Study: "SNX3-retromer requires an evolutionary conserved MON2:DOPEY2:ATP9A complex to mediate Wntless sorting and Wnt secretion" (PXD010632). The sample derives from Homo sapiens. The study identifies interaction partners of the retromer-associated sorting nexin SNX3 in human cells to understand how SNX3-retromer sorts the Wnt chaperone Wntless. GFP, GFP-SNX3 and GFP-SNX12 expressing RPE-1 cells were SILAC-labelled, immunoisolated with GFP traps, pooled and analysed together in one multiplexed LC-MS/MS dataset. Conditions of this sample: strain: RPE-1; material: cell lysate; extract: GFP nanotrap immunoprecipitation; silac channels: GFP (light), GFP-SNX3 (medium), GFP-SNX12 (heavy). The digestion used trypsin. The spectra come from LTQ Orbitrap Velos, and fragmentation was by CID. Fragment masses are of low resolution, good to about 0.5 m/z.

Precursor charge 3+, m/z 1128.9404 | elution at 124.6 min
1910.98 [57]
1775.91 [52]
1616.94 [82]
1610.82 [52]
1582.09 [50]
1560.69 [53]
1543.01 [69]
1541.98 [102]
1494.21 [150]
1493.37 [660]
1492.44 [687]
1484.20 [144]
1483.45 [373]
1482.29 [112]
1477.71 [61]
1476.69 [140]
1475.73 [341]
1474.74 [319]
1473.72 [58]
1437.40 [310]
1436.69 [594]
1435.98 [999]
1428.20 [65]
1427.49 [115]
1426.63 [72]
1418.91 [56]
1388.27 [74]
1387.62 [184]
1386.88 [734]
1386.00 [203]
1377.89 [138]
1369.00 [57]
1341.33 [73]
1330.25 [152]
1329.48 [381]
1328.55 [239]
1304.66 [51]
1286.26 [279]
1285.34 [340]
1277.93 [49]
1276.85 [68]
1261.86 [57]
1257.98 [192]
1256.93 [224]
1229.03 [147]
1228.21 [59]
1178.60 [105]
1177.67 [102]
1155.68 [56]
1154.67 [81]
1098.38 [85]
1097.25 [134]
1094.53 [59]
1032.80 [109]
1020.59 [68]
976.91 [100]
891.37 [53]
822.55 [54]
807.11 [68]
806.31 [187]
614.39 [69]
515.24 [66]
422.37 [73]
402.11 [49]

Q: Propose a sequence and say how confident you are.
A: {"STNVIVDSGGFDELGGLLK[Label:13C(6)15N(2)]PTVASQNQNLPVAK[Label:13C(6)15N(2)]": "99%"}

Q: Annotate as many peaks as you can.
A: y28 2+ 1435.98, y29 2+ 1492.44, y29-H2O 2+ 1483.45, y14 isotope 1475.73, y25 2+ 1285.34, y14 1474.74, y26 2+ 1328.55, y24 2+ 1256.93, y27 2+ 1386.00, y15 2+ 806.31, y13 1377.89, y21 2+ 1097.25, b29 2+ 1482.29, y20 2+ 1032.80, y30 2+ 1541.98, y11 1177.67, y22 2+ 1154.67, y4 422.37, b6 614.39, b5 515.24, y23 2+ 1228.21, b19 1910.98, b27 2+ 1369.00, b17-H2O 2+ 822.55, y8 891.37, y15 1610.82, b4 402.11

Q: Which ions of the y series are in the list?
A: y4, y8, y11, y13, y14, y15, y20, y21, y22, y23, y24, y25, y26, y27, y28, y29 and y30.

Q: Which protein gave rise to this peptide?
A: Phosphatidylinositol-binding clathrin assembly protein (PICALM, Q13492), residues 497 to 529.

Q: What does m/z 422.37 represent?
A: The peak at m/z 422.37 is assigned to y4, which represents the last 4 residues (PVAK), charge 1+.